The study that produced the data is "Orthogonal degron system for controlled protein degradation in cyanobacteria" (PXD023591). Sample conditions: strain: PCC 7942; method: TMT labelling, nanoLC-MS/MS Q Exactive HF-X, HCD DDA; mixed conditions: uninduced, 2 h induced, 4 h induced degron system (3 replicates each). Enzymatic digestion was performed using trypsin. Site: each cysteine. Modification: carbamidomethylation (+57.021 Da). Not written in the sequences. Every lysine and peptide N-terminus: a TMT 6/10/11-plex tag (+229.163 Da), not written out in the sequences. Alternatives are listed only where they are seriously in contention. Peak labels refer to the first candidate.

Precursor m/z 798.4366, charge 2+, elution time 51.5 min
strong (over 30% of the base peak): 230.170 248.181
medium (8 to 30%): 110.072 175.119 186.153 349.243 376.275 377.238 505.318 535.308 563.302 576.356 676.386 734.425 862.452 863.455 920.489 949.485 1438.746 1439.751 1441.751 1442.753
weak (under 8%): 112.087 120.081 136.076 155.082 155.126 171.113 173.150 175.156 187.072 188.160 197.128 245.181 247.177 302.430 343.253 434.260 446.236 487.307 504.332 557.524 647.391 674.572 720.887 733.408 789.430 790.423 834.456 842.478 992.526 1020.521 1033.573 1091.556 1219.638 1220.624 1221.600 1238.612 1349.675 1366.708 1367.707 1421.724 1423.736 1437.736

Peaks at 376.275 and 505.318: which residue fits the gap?
Gap: 129.043 | Match: glutamate (E) | Residue mass: 129.043

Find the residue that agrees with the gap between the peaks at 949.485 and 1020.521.
It works out to 71.036, which fits alanine (A) (residue mass 71.037).

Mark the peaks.
230.170: tag ion; 376.275: y1+; 563.302: b3+; 377.238: b1+; 734.425: y5+; 920.489: y7+; 863.455: b6+ isotope; 862.452: b6+; 505.318: y2+; 349.243: a1+; 949.485: b7+; 535.308: a3+; 576.356: y3+; 676.386: b4+; 647.391: y4+; 1033.573: y8+; 733.408: b5+; 1219.638: y10+; 434.260: b2+; 1020.521: b8+; 789.430: precursor-H2O++; 1091.556: b9+; 834.456: a6+; 487.307: y2-H2O+; 992.526: a8+; 120.081: imm. F

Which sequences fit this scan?
1. FGELGESAAEK (99%)

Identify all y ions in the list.
y1, y2, y3, y4, y5, y7, y8 and y10.

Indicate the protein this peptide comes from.
Uncharacterized protein (Synpcc7942_1397, Q31NE2), residues 306 to 316; number of other genes with the same peptide: 1.

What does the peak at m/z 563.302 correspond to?
The peak at m/z 563.302 is assigned to b3+, which represents the first 3 residues (FGE), charge 1+.

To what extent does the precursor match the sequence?
A theoretical m/z of 798.4377 puts the error at -1.4 ppm.